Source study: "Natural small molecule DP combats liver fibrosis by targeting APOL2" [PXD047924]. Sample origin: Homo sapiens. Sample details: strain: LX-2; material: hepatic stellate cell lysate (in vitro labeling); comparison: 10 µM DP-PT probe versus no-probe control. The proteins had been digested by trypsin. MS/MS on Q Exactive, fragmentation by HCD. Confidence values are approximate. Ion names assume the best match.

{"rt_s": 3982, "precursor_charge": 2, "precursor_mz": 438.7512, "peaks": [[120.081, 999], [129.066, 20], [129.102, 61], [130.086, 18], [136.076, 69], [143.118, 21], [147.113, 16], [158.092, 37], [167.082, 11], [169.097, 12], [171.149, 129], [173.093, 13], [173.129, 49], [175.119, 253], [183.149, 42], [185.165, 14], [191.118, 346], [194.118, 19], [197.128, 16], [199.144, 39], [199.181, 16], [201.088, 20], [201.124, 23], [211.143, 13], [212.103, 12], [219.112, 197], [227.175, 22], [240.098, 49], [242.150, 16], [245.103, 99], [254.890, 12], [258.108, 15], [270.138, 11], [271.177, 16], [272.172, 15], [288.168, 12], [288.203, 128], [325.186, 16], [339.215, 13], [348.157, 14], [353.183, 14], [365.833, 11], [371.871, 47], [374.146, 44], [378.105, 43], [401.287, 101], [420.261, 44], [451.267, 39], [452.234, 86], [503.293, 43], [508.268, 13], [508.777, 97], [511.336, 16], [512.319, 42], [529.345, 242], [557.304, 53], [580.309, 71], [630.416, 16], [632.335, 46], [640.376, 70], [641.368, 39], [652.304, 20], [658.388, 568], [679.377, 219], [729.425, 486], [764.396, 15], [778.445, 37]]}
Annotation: 175.119 -> y1, 288.203 -> y2, 401.287 -> y3, 529.345 -> y4, 658.388 -> y5, 729.425 -> y6, 219.112 -> b2, 348.157 -> b3, 158.092 -> y1-NH3, 271.177 -> y2-NH3, 511.336 -> y4-H2O, 512.319 -> y4-NH3, 640.376 -> y5-H2O, 191.118 -> a2, 173.093 -> internal AE-CO, 199.181 -> internal LI-CO, 201.088 -> internal AE, 227.175 -> internal LI, 240.098 -> internal EQ-H2O, 242.150 -> internal QL, 258.108 -> internal EQ, 120.081 -> F immonium
Candidates, best first:
  FAEQLIR [99%]
Molecular formula: C40H65N11O11
Theoretical neutral mass: 875.4865 Da
Mass error: +1.5 ppm
Bond coverage: 6 of 6
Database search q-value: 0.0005
Taxon: Homo sapiens
Precursor neutral mass: 875.488 Da